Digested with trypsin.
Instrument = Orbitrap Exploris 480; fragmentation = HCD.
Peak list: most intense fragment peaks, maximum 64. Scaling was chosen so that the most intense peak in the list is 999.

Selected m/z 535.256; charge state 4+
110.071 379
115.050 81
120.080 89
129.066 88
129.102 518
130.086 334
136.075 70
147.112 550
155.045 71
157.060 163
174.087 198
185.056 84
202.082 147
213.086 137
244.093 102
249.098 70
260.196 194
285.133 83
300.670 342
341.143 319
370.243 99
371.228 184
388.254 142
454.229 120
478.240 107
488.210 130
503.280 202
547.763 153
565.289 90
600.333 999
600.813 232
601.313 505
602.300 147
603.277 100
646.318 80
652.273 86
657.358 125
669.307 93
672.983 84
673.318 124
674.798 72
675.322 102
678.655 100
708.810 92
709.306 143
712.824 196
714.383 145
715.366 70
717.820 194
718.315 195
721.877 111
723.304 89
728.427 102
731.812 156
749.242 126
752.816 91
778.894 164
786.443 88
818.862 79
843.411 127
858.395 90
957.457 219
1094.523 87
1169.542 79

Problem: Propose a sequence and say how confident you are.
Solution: {"NSNEHNELLRDTDPDQIK": "very strong"}

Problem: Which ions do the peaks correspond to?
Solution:
* 147.112 = y1
* 260.196 = y2
* 388.254 = y3
* 503.280 = y4
* 600.333 = y5
* 300.670 = y5^2+
* 715.366 = y6
* 600.813 = y10^2+
* 657.358 = y11^2+
* 721.877 = y12^2+
* 778.894 = y13^2+
* 565.289 = y14^3+
* 646.318 = y16^3+
* 675.322 = y17^3+
* 202.082 = b2
* 129.102 = y1-H2O
* 130.086 = y1-NH3
* 370.243 = y3-H2O
* 371.228 = y3-NH3
* 185.056 = b2-NH3
* 174.087 = a2
* 213.086 = internal-DP
* 244.093 = internal-NE
* 341.143 = internal-PDQ
* 454.229 = internal-PDQI
* 488.210 = internal-RDTD
* 110.071 = imm H

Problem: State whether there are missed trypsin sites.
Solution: The chain stayed uncut after R10, which makes 1.